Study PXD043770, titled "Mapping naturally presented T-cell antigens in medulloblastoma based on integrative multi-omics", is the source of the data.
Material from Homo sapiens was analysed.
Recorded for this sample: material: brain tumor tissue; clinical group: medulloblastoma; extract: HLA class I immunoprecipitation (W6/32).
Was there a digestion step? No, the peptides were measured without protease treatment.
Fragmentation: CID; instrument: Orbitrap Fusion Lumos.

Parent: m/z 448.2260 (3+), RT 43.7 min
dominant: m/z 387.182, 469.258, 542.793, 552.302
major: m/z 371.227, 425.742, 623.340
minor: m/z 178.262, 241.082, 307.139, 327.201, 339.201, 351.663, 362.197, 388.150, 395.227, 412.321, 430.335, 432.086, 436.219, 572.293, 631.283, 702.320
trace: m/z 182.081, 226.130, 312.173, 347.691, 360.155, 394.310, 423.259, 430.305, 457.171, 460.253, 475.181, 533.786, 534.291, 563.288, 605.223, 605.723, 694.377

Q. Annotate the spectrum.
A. 469.258 (y8^2); 552.302 (y4); 542.793 (y9^2); 387.182 (b7-H2O^2); 425.742 (y7^2); 371.227 (int EKL); 623.340 (y5); 351.663 (b6-H2O^2); 631.283 (b5-H2O); 702.320 (b6-H2O); 572.293 (b10-H2O^2); 388.150 (b3-H2O); 241.082 (b2-H2O); 362.197 (y9^3); 312.173 (y5^2); 694.377 (y6); 475.181 (b4-H2O); 347.691 (y6^2); 182.081 (y1); 534.291 (y4-H2O); 423.259 (y3); 533.786 (y9-H2O^2); 460.253 (y8-H2O^2)

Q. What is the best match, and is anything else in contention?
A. EEFSRAAEKLY
Conf.: high
Also possible: nothing close